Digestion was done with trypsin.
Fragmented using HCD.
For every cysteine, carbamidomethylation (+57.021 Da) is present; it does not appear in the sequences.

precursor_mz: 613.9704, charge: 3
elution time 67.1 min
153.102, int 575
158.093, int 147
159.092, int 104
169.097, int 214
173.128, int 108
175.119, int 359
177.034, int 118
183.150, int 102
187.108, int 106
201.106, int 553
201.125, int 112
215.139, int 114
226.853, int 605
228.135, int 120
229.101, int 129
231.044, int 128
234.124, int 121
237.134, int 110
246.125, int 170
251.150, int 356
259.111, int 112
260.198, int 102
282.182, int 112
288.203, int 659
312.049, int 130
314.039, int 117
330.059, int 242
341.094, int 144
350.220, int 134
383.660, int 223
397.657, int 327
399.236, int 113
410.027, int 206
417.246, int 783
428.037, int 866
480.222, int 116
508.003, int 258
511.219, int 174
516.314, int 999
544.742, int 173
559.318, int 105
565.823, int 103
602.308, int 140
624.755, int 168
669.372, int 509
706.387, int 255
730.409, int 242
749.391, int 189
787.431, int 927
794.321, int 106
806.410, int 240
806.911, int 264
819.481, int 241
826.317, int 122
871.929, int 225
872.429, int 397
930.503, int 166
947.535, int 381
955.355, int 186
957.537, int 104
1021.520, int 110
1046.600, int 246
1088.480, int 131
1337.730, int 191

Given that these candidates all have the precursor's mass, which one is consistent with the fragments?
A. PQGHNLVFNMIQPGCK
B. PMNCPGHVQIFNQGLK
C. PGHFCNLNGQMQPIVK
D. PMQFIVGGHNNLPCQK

Best fit: B
b and y ions that find a matching peak: 1 for A, 15 for B, 1 for C and 3 for D.

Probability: 99%
Assigned peaks: 201.106 a2 | 669.372 y12++ | 872.429 y15++ 13C | 947.535 y8 | 397.657 b7++ | 806.911 y14++ 13C | 706.387 y6 | 1046.600 y9 | 819.481 y7 | 806.410 y14++ | 871.929 y15++ | 1337.730 y12 | 749.391 y13++ | 511.219 b9++ | 930.503 y8-NH3 | 229.101 b2 | 794.321 b7 | 559.318 y5 | 260.198 y2